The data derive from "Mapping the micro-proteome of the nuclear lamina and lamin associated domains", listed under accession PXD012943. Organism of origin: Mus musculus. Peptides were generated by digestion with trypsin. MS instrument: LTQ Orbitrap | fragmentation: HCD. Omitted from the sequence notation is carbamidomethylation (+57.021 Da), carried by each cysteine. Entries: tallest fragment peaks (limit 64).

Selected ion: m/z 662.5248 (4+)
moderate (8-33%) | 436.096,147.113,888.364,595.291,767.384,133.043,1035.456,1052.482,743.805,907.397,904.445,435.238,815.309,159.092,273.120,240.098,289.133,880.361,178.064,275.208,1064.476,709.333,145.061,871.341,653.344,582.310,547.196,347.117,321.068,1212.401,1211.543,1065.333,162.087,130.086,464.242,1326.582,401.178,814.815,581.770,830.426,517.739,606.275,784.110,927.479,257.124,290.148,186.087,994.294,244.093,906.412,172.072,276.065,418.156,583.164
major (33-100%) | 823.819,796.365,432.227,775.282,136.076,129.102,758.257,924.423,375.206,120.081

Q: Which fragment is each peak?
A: y1 +K at 147.11, y2 +K at 275.21, y3 +C at 435.24, y4 +F at 582.31, y5 +A at 653.34, y6 +N at 767.38, y7 +H at 904.45, y8 +C at 1064.48, y9 +F at 1211.54, y9(2+) at 606.28, y10 +D at 1326.58, y11(2+) +C at 743.81, y12(2+) +C at 823.82, y13(2+) +I at 880.36, b2 +WC at 347.12, b3 +A at 418.16, b4 +E at 547.20, b7 +GGN at 775.28, b8 +L at 888.36, y1-H2O at 129.10, y1-NH3 at 130.09, y12-H2O(2+) at 814.82, y12-NH3(2+) at 815.31, b7-NH3 at 758.26, b8-NH3 at 871.34, GN internal at 172.07, NA internal at 186.09, EGG internal at 244.09, CD internal at 276.07, CK internal at 289.13, CC internal at 321.07, CCD internal at 436.10, CCDF internal at 583.16, immonium F at 120.08, immonium C(cam) at 133.04, immonium W at 159.09

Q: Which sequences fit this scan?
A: WCAEGGNLICCDFCHNAFCKK
Probability correct: 99%
Lower-ranked matches: none close

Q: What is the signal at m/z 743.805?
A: The peak at m/z 743.805 is y11(2+): the last 11 residues (CDFCHNAFCKK), charge 2+.

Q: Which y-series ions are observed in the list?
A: y1, y2, y3, y4, y5, y6, y7, y8, y9, y10, y11, y12 and y13.

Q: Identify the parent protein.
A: Transcriptional regulator ATRX (Atrx, Q61687), residues 221 to 241.